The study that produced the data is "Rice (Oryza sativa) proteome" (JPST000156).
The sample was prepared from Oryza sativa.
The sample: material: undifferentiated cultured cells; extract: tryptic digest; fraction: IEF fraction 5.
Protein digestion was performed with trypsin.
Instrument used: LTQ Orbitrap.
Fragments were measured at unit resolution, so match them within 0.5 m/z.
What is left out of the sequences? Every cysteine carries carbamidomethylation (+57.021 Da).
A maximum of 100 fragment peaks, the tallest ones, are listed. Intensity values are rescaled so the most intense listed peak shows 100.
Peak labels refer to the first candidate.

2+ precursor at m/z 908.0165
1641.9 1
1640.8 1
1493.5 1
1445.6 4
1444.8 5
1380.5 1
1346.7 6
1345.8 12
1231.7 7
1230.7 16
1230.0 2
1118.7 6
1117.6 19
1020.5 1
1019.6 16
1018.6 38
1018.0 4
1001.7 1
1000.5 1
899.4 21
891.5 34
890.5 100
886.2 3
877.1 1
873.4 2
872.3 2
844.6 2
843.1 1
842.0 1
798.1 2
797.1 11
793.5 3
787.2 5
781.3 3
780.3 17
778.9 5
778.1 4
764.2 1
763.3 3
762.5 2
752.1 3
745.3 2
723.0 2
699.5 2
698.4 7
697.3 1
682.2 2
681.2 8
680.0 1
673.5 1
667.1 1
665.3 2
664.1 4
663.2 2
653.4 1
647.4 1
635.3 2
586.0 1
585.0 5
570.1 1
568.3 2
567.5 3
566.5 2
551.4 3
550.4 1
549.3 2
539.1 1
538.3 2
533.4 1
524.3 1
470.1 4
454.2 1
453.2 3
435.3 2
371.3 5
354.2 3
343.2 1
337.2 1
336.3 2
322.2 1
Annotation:
- 435.3: y3
- 793.5: y7
- 890.5: y8
- 1018.6: y9
- 1117.6: y10
- 1230.7: y11
- 1345.8: y12
- 1444.8: y13
- 787.2: y14^2+
- 371.3: b3
- 470.1: b4
- 698.4: b6
- 797.1: b7
- 873.4: y8-NH3
- 778.1: y14-H2O^2+
- 354.2: b3-NH3
- 453.2: b4-NH3
- 681.2: b6-NH3
- 780.3: b7-NH3
- 682.2: b6-NH3 M+1
- 699.5: b6 M+1
- 781.3: b7-NH3 M+1
- 798.1: b7 M+1
- 891.5: y8 M+1
- 1019.6: y9 M+1
- 1118.7: y10 M+1
- 1231.7: y11 M+1
- 1346.7: y12 M+1
- 1445.6: y13 M+1
Ranking:
1) NQQVDLVKPGTTVIFR 0.99
PTMs: none
Cleavages seen: 9 of 15
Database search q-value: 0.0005